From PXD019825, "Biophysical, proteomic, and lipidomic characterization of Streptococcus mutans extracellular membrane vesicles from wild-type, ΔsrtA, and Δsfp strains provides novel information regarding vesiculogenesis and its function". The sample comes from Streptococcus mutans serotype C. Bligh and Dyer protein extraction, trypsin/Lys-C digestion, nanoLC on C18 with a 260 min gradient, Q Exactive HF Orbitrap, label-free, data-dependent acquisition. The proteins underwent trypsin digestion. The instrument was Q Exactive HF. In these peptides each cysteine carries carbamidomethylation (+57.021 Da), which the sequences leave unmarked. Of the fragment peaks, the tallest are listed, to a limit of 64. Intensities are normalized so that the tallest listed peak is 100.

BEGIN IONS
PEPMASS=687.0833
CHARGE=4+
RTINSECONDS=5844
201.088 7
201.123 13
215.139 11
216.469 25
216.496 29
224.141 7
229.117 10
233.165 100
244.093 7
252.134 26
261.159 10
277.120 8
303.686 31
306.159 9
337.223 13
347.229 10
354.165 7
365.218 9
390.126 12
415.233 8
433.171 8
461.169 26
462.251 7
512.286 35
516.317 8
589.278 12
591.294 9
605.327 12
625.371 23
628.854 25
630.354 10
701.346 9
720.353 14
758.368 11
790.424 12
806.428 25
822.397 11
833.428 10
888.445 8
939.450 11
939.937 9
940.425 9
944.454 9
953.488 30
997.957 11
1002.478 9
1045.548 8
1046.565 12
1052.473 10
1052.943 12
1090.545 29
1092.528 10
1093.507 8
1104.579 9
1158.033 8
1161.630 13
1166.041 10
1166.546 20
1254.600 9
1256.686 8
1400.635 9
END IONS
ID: FIGPPLQDSFENFYHFSKEDSLK
Assignment confidence: very strong
Modifications: none
Elemental formula: C129H181N29O38
Calculated monoisotopic mass: 2744.3122 Da
Explained intensity: 43%
Cleavages seen: 12 of 22
Protein: HAD family hydrolase (IGS65_002060, A0AAX1K3C6)
Species: Streptococcus mutans
Neutral mass: 2744.304 Da
Assignments: y3 = 347.229 | y4 = 462.251 | y5 = 591.294 | y7 = 806.428 | y8 = 953.488 | y9 = 1090.545 | y13(2+) = 822.397 | y15(2+) = 939.450 | y19(2+) = 1166.041 | b2 = 261.159 | b4 = 415.233 | b5 = 512.286 | b6 = 625.371 | y17-NH3(2+) = 1052.473 | a2 = 233.165 | int. GPP = 252.134 | int. IGPP = 365.218 | y19(2+) M+1 = 1166.546